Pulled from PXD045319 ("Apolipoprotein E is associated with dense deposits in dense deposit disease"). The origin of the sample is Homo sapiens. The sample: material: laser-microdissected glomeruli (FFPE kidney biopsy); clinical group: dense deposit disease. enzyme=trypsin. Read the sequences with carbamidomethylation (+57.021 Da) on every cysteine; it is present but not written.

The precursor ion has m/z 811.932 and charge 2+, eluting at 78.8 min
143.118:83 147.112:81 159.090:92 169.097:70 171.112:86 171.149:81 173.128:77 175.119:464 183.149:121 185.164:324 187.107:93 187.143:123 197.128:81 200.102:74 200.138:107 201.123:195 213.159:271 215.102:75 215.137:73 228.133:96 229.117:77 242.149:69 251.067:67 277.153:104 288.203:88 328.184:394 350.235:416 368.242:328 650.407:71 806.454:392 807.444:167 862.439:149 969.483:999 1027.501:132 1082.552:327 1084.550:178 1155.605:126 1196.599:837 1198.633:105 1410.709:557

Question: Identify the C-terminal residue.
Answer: That is arginine (R).

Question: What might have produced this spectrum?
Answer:
* VLDVNLM(+31.99)GTFNVIR - 0.90

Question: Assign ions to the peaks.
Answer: 175.119 y1 | 185.164 a2 | 187.107 int. DV-CO | 200.138 int. NL-CO | 201.123 int. LD-CO | 213.159 b2 | 215.102 int. DV | 228.133 int. NL | 229.117 int. LD | 288.203 y2 | 328.184 b3 | 806.454 y7 | 969.483 y8 | 1082.552 y9 | 1196.599 y10 | 1410.709 y12

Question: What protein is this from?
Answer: 3-hydroxyacyl-CoA dehydrogenase type-2 (HSD17B10, Q99714), residues 117 to 130.

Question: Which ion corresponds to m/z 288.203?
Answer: Assignment for m/z 288.203: y2, i.e. the last 2 residues (IR), charge 1+.

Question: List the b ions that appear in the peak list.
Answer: b2 and b3.

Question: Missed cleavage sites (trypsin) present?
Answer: None present.